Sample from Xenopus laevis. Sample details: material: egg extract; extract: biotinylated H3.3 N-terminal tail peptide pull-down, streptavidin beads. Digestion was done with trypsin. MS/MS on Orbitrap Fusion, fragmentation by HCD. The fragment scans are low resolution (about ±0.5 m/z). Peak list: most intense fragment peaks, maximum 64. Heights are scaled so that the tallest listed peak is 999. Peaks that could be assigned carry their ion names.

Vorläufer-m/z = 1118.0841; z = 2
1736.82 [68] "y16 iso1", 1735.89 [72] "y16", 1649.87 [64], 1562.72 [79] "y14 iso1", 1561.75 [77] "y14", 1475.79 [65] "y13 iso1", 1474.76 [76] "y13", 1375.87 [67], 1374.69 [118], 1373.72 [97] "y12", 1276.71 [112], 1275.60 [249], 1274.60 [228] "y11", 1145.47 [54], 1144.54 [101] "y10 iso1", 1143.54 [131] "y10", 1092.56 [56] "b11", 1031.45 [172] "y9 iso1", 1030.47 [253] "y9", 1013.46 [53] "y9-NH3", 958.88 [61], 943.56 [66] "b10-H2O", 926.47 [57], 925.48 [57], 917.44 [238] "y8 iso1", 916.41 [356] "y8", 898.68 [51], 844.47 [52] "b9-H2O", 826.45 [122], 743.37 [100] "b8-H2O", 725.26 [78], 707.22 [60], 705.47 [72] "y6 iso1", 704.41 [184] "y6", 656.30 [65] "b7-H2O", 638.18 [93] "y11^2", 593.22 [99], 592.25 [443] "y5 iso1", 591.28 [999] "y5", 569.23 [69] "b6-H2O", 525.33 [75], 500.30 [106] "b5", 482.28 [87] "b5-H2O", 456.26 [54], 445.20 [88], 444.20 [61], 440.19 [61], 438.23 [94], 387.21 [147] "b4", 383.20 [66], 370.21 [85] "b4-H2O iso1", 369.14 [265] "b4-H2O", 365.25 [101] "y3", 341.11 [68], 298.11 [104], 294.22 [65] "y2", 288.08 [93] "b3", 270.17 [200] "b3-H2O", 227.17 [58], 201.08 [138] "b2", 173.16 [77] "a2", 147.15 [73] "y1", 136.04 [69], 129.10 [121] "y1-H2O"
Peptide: SLSVLSSSTVMINPDIPEAFK
Est. probability: 0.99
Alternative assignments: none
Modified residues: none | Calculated mass: 2234.1504 Da | Precursor mass error: +1.4 ppm | Explained intensity: 74% | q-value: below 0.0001